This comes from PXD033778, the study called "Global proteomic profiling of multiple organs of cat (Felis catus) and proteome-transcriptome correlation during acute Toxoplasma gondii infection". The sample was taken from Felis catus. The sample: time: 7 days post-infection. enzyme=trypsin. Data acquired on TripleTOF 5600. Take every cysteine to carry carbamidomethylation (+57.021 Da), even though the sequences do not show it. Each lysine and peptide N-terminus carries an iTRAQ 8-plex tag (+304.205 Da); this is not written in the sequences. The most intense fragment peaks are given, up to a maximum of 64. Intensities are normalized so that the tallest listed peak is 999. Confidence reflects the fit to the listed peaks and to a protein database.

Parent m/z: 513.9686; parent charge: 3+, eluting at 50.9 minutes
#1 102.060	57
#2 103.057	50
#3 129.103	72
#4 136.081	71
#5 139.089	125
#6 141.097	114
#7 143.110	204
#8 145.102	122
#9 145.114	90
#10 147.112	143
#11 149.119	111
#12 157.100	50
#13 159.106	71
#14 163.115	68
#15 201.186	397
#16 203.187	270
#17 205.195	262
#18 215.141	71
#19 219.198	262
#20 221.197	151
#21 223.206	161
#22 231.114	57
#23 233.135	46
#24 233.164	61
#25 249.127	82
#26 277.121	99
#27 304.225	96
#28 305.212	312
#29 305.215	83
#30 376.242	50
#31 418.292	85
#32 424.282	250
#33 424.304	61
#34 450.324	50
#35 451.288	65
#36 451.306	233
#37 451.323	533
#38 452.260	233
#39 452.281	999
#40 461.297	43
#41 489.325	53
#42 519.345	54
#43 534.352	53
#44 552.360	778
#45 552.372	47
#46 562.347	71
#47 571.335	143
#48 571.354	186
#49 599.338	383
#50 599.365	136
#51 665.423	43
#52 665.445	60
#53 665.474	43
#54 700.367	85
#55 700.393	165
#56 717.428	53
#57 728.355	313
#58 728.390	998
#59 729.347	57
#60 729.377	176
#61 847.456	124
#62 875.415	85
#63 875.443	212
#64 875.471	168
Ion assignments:
451.323 y1
552.360 y2
665.445 y3
452.281 b1
599.338 b2
728.390 b3
875.471 b4
534.352 y2-H2O
424.282 a1
571.354 a2
700.393 a3
305.212 tag ion
Potential peptides:
1. FFEFLTK (99%)
Precursor mass error: -7.7 ppm | Explained intensity: 45% | Precursor neutral mass: 1538.884 Da | Order not fixed by the main ion series: none